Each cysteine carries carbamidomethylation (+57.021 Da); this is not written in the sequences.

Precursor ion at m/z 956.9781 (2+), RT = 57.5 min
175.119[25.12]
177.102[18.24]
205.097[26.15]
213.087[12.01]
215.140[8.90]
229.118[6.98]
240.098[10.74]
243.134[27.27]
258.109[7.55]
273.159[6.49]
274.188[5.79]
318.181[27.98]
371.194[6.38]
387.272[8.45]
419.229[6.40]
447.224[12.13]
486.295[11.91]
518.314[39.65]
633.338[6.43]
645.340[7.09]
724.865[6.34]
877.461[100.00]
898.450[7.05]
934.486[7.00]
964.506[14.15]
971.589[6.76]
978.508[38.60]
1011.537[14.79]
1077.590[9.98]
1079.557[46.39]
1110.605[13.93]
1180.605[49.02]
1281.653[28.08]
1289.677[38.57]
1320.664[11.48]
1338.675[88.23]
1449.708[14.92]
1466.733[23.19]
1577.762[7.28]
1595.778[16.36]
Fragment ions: 175.119 y_1; 274.188 y_2; 387.272 y_3; 518.314 y_4; 633.338 y_5; 877.461 y_7; 978.508 y_8; 1079.557 y_9; 1180.605 y_10; 1281.653 y_11; 1338.675 y_12; 1466.733 y_13; 1595.778 y_14; 205.097 b_2; 318.181 b_3; 447.224 b_4; 1320.664 y_12-18; 1449.708 y_13-17; 724.865 y_13-18^2; 1577.762 y_14-18; 177.102 a_2; 419.229 a_4; 215.140 int(IE-28); 240.098 int(EQ-18); 243.134 int(IE); 258.109 int(EQ); 371.194 int(IEQ)
Assignment: GFIEQGTTTTPFDMLVR
Assignment confidence: confident
PTMs: none
Chemical formula: C85H133N21O27S
Theoretical neutral mass: 1911.9400 Da
Mass error: +0.8 ppm
Share of listed intensity explained: 81%
Backbone bonds with an ion: 14 of 16
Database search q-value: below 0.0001
Protein match: Phosphoketolase (FRAAL3470, Q0RK45)
Protein positions: 739-755
Organism: Frankia alni
Order taken from the database: G1-F2, P11-F12

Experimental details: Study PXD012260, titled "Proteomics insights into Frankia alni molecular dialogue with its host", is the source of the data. Origin (species): Frankia alni ACN14a. Sample conditions: strain: ACN14a. Digestion of the proteins employed trypsin. The mass spectrometer was Q Exactive.